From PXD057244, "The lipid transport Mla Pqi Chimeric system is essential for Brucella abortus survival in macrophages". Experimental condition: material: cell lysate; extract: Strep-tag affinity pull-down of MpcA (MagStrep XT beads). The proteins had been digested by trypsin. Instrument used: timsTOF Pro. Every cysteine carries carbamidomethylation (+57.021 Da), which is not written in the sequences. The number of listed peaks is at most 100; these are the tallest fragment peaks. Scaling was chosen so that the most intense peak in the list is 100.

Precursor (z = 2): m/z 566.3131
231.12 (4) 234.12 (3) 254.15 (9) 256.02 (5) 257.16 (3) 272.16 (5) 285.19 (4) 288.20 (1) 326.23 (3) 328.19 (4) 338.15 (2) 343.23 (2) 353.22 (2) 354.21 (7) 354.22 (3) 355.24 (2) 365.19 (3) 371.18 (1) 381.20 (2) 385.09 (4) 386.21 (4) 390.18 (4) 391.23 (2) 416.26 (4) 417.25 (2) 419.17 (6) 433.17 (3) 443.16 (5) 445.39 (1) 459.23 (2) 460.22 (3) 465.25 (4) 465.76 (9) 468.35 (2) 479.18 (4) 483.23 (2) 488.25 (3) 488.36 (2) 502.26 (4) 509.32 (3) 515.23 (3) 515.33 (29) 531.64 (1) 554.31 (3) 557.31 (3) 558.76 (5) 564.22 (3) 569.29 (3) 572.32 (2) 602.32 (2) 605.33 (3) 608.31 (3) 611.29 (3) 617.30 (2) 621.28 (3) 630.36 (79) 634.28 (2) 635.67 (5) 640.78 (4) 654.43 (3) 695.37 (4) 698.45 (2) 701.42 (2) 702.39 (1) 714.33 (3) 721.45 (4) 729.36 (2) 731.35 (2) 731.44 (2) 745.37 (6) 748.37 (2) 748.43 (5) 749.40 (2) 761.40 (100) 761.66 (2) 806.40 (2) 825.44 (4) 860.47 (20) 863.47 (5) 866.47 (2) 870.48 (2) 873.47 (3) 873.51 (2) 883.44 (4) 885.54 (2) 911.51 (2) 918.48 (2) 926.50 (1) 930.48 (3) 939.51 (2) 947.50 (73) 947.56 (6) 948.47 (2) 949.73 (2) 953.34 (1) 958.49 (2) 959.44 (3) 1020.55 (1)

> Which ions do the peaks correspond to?
231.12: int(VM), 254.15: b(3)-H2O, 272.16: b(3), 288.20: y(2), 353.22: b(4)-H2O, 381.20: y(6)^2, 416.26: y(3), 433.17: int(SVMD), 465.25: y(8)-H2O^2, 515.33: y(4), 557.31: precursor-H2O^2, 617.30: b(6), 630.36: y(5), 761.40: y(6), 860.47: y(7), 930.48: y(8)-NH3, 939.51: b(9)-H2O, 947.50: y(8)

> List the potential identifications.
1. ALSVMDVQLR, probability 0.99